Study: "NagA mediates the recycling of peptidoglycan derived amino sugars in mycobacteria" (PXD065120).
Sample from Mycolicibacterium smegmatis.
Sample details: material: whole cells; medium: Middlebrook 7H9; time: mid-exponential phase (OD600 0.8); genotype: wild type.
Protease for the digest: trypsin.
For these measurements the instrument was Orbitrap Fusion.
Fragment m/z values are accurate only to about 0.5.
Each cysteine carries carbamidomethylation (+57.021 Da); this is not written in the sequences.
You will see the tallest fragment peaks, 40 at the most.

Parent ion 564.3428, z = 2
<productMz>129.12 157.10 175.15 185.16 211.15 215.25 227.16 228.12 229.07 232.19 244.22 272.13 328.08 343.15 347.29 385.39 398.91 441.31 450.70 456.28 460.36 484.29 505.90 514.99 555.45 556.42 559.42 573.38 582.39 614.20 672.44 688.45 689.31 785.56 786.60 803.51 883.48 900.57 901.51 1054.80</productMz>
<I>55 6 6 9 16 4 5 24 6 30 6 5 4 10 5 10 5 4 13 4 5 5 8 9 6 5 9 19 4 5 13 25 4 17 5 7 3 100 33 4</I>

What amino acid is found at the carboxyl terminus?
It is arginine (R).

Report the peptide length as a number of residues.
10 residues long.

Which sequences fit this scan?
1) VKDLVIIDGR (99%)

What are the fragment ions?
157.10 y1-H2O+
175.15 y1+
211.15 b2-NH3+
215.25 y2-NH3+
228.12 b2+
232.19 y2+
343.15 b3+
347.29 y3+
450.70 y8++
456.28 b4+
460.36 y4+
505.90 y9-H2O++
514.99 y9++
573.38 y5+
672.44 y6+
785.56 y7+
786.60 y7+ isotope
883.48 y8-NH3+
900.57 y8+
901.51 y8+ isotope

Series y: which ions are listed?
y1, y2, y3, y4, y5, y6, y7, y8 and y9.